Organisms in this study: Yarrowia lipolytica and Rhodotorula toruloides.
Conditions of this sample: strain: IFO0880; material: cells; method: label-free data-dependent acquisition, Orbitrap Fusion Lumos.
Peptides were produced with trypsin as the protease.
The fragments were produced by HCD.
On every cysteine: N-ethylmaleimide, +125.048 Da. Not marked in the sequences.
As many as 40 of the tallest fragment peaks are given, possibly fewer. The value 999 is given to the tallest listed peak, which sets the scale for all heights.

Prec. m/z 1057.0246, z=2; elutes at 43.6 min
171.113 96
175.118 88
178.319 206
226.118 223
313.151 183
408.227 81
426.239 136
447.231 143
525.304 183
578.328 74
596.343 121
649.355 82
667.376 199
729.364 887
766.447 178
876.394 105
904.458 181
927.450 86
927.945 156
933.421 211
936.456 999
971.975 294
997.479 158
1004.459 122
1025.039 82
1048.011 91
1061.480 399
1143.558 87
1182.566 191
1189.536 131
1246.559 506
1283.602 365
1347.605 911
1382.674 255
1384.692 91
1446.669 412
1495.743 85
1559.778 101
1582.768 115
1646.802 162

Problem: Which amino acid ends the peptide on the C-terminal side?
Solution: The residue is arginine (R).

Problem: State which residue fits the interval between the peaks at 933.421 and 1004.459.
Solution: It works out to 71.038, which fits alanine (A) (residue mass 71.037).

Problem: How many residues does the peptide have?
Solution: 23 residues long.

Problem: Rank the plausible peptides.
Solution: AVAPQSLVTGQGAGM[Oxidation]PGQGSGAR 99%

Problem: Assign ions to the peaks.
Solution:
- y20(2+), 936.46
- y15, 1347.61
- y8, 729.36
- y14, 1246.56
- y16, 1446.67
- y12, 1061.48
- y15-64, 1283.60
- y21(2+), 971.98
- y16-64, 1382.67
- internal PQ, 226.12
- y10, 933.42
- b7, 667.38
- y14-64, 1182.57
- internal PQS, 313.15
- internal PQSLV, 525.30
- y20-64(2+), 904.46
- b8, 766.45
- y18, 1646.80
- y12-64, 997.48
- y20-17(2+), 927.95
- y5, 447.23
- y13, 1189.54
- y11, 1004.46
- y9, 876.39
- b2, 171.11
- b15, 1384.69
- parent-18(2+), 1048.01
- y1, 175.12
- y20-18(2+), 927.45

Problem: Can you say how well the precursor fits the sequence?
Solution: The m/z calculates to 1057.0264, so the error is -1.7 ppm.

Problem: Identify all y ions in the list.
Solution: y1, y5, y8, y9, y10, y11, y12, y13, y14, y15, y16, y18, y20 and y21.

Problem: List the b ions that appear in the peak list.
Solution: b2, b7, b8 and b15.

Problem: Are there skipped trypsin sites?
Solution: None present.